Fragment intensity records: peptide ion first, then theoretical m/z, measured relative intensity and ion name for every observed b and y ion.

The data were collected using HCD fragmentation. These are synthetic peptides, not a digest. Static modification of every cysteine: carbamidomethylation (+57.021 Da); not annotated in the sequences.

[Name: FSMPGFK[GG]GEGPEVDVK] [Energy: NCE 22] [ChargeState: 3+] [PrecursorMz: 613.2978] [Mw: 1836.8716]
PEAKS
147.113; 2% [y(1)]
235.108; 12% [b(2)]
246.181; 6% [y(2)]
343.690; 2% [y(6) 2+]
361.208; 2% [y(3)]
366.148; 2% [b(3)]
372.200; 2% [y(7) 2+]
460.277; 1% [y(4)]
548.250; 1% [b(9) 2+]
586.301; 4% [y(10) 2+]
589.319; 2% [y(5)]
659.836; 2% [y(11) 2+]
667.291; 1% [b(6)]
686.372; 4% [y(6)]
688.346; 3% [y(12) 2+]
736.873; 100% [y(13) 2+]
743.393; 7% [y(7)]
796.856; 3% [b(14) 2+]
802.393; 23% [y(14) 2+]
845.909; 9% [y(15) 2+]
846.390; 8% [b(15) 2+]
929.457; 5% [y(9)]
1095.493; 1% [b(9)]

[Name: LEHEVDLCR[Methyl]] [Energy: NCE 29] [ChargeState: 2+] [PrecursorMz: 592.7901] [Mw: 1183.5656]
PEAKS
189.135; 7% [y(1)]
243.134; 2% [b(2)]
380.193; 13% [b(3)]
462.249; 8% [y(3)]
471.727; 100% [y(7) 2+]
509.235; 8% [b(4)]
536.248; 8% [y(8) 2+]
577.276; 13% [y(4)]
608.304; 4% [b(5)]
676.345; 31% [y(5)]
723.331; 2% [b(6)]
805.387; 33% [y(6)]
836.415; 1% [b(7)]
942.446; 14% [y(7)]

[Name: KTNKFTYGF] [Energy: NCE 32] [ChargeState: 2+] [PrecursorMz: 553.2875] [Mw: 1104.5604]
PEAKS
166.086; 88% [y(1)]
223.108; 100% [y(2)]
230.150; 11% [b(2)]
344.193; 21% [b(3)]
360.706; 4% [b(6) 2+]
386.171; 30% [y(3)]
442.237; 10% [b(7) 2+]
470.748; 10% [b(8) 2+]
472.288; 24% [b(4)]
487.219; 6% [y(4)]
619.356; 15% [b(5)]
634.287; 9% [y(5)]
720.404; 28% [b(6)]
762.382; 17% [y(6)]
876.425; 39% [y(7)]
883.467; 32% [b(7)]
940.489; 23% [b(8)]
977.473; 65% [y(8)]

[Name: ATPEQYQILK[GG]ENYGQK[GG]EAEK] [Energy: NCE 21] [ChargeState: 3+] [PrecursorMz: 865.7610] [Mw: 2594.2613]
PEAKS
173.092; 28% [b(2)]
655.305; 6% [y(10) 2+]
718.373; 6% [y(5)]
776.374; 17% [y(11) 2+]
832.916; 11% [y(12) 2+]
903.453; 11% [y(7)]
953.487; 11% [y(14) 2+]
1035.019; 22% [y(15) 2+]
1066.516; 6% [y(8)]
1099.048; 22% [y(16) 2+]
1163.569; 6% [y(17) 2+]
1212.095; 100% [y(18) 2+]

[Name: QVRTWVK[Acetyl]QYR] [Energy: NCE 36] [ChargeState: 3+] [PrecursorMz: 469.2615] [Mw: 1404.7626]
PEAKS
175.119; 24% [y(1)]
228.134; 5% [b(2)]
318.677; 2% [y(4) 2+]
338.182; 24% [y(2)]
384.235; 3% [b(3)]
466.241; 48% [y(3)]
485.283; 6% [b(4)]
589.825; 13% [y(8) 2+]
636.346; 100% [y(4)]
639.359; 9% [y(9) 2+]
671.362; 14% [b(5)]
735.415; 21% [y(5)]
770.431; 30% [b(6)]
921.494; 3% [y(6)]
1022.542; 2% [y(7)]

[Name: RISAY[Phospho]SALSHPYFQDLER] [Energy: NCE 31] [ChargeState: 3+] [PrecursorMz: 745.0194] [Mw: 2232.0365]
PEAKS
175.119; 12% [y(1)]
270.192; 9% [b(2)]
417.246; 14% [y(3)]
515.242; 2% [b(9) 2+]
532.273; 2% [y(4)]
534.261; 32% [y(8) 2+]
583.771; 15% [b(10) 2+]
602.791; 8% [y(9) 2+]
632.298; 2% [b(11) 2+]
646.307; 2% [y(10) 2+]
660.331; 7% [y(5)]
702.849; 1% [y(11) 2+]
713.829; 6% [b(12) 2+]
758.323; 3% [b(6)]
787.364; 2% [b(13) 2+]
807.400; 16% [y(6)]
829.360; 13% [b(7)]
851.393; 2% [b(14) 2+]
908.906; 11% [b(15) 2+]
938.917; 1% [y(15) 2+]
942.444; 15% [b(8)]
965.448; 18% [b(16) 2+]
970.463; 16% [y(7)]
982.433; 10% [y(16) 2+]
1029.476; 13% [b(9)]
1029.970; 2% [b(17) 2+]
1067.516; 100% [y(8)]
1166.535; 9% [b(10)]
1204.575; 4% [y(9)]

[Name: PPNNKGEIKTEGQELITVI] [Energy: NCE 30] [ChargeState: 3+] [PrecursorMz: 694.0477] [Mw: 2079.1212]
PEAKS
132.102; 25% [y(1)]
195.113; 1% [b(2)]
231.170; 30% [y(2)]
332.218; 7% [y(3)]
423.199; 2% [b(4)]
489.772; 2% [b(9) 2+]
551.294; 4% [b(5)]
604.817; 3% [b(11) 2+]
633.328; 2% [b(12) 2+]
697.357; 11% [b(13) 2+]
737.358; 6% [b(7)]
761.878; 63% [b(14) 2+]
818.420; 100% [b(15) 2+]
850.442; 8% [b(8)]
874.963; 43% [b(16) 2+]
925.486; 43% [b(17) 2+]
975.021; 8% [b(18) 2+]
978.537; 3% [b(9)]
1079.584; 3% [b(10)]

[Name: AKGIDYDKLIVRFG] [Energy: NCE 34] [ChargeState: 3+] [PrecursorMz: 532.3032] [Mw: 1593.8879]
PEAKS
200.139; 17% [b(2)]
223.108; 4% [y(2)]
257.161; 2% [b(3)]
296.184; 1% [y(5) 2+]
370.245; 4% [b(4)]
379.209; 16% [y(3)]
416.774; 12% [y(7) 2+]
474.287; 4% [y(8) 2+]
478.277; 54% [y(4)]
485.272; 8% [b(5)]
502.774; 3% [b(9) 2+]
555.819; 15% [y(9) 2+]
559.316; 1% [b(10) 2+]
591.361; 100% [y(5)]
613.332; 22% [y(10) 2+]
648.335; 3% [b(6)]
669.874; 6% [y(11) 2+]
698.385; 81% [y(12) 2+]
704.445; 73% [y(6)]
762.433; 7% [y(13) 2+]
763.362; 10% [b(7)]
832.540; 20% [y(7)]
891.457; 6% [b(8)]
947.567; 15% [y(8)]
1004.541; 1% [b(9)]
1110.631; 6% [y(9)]
1225.658; 10% [y(10)]

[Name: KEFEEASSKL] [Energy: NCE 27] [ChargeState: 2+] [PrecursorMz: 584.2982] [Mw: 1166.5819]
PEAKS
260.197; 33% [y(2)]
347.229; 17% [y(3)]
434.261; 17% [y(4)]
505.298; 33% [y(5)]
518.751; 17% [b(9) 2+]
634.341; 33% [y(6)]
663.298; 17% [b(5)]
734.336; 33% [b(6)]
763.383; 17% [y(7)]
821.368; 50% [b(7)]
908.400; 100% [b(8)]
910.452; 100% [y(8)]
1036.495; 17% [b(9)]
1039.494; 83% [y(9)]

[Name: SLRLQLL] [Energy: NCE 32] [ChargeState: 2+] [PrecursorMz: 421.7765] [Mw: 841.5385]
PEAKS
132.102; 42% [y(1)]
201.123; 5% [b(2)]
245.186; 14% [y(2)]
299.687; 5% [b(5) 2+]
356.229; 2% [b(6) 2+]
357.224; 15% [b(3)]
470.309; 14% [b(4)]
598.367; 100% [b(5)]
642.430; 12% [y(5)]
711.451; 29% [b(6)]